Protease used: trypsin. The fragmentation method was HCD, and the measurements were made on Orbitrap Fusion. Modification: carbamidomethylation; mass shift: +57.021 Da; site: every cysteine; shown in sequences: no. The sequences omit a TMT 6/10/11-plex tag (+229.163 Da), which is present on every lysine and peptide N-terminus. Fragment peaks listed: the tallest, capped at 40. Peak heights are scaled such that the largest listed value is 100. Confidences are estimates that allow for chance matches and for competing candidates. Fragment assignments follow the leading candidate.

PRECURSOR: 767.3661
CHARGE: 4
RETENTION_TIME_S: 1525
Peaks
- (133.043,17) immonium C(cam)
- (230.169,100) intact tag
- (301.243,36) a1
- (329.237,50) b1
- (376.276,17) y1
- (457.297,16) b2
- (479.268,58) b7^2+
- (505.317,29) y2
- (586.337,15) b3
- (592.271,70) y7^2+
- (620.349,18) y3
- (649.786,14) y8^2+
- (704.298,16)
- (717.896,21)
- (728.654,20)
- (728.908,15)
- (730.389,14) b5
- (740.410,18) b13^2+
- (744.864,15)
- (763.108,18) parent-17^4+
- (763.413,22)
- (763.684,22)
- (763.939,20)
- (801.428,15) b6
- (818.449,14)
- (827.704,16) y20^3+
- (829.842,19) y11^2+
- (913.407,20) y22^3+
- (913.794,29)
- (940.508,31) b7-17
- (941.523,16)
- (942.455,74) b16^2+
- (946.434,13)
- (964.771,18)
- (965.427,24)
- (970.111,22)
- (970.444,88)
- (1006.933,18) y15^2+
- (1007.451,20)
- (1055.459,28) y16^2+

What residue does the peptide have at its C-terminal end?
That is lysine (K).

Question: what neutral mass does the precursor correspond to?
It is 3065.435 Da, since (m/z − 1.00728) × 4 gives that value.

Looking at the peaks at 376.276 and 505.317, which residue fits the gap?
The gap is 129.041, which matches glutamate (E), residue mass 129.043.

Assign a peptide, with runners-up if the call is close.
VQEGSARPPSAVACEDCSCRDEK (0.99)

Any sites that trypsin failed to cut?
The peptide has 1, after R20.

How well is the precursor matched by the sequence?
The error is -0.6 ppm relative to the theoretical m/z of 767.3665.

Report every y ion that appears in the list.
y1, y2, y3, y7, y8, y11, y15, y16, y20 and y22.